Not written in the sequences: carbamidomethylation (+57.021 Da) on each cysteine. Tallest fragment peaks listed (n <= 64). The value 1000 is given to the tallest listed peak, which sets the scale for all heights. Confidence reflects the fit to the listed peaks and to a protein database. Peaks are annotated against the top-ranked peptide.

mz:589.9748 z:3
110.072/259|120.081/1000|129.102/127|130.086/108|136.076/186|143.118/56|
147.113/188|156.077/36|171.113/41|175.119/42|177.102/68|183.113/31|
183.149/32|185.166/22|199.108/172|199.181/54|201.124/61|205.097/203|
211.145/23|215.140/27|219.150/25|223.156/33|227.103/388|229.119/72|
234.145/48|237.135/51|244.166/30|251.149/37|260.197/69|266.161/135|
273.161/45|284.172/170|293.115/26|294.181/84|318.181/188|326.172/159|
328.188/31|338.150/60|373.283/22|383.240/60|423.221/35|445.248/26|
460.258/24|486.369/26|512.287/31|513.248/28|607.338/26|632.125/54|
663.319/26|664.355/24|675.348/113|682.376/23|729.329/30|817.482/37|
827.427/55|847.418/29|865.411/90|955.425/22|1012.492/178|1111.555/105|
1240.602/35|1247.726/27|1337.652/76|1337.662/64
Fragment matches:
* 120.081 = imm. F
* 227.103 = internal PE
* 110.072 = imm. H
* 205.097 = b2
* 147.113 = y1
* 318.181 = b3
* 136.076 = imm. Y
* 1012.492 = y7
* 199.108 = internal PE-CO
* 284.172 = y2
* 326.172 = internal PEV
* 266.161 = y2-H2O
* 129.102 = y1-H2O
* 675.348 = y5
* 130.086 = y1-NH3
* 1111.555 = y8
* 1337.652 = y10
* 229.119 = internal EV
* 177.102 = a2
* 201.124 = internal EV-CO
* 383.240 = y3
* 338.150 = internal FW(kyn)
* 143.118 = internal GL-CO
* 237.135 = internal VH
* 171.113 = internal GL
* 1240.602 = y9
* 183.149 = internal LP-CO
* 512.287 = y4
* 293.115 = internal YE
* 211.145 = internal LP
Peptide: FGLLPEVFW(kyn)YEVHK
ID confidence: fairly confident, 90%
Competing matches: nothing close
Calculated monoisotopic mass: 1766.9032 Da
Precursor error: -0.4 ppm
Intensity explained: 77%
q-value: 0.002
Order not fixed by the main ion series: F1-G2, F8-W9

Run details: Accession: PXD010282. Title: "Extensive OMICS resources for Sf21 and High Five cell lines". The study's record names Spodoptera frugiperda and Trichoplusia ni. Recorded for this sample: strain: Sf21; material: cells; extract: tryptic peptides, high pH reversed-phase prefractionated; method: MaxQuant Andromeda peak list, HCD FTMS. Enzyme: trypsin. Note that fragments of known charge are reported as if singly charged.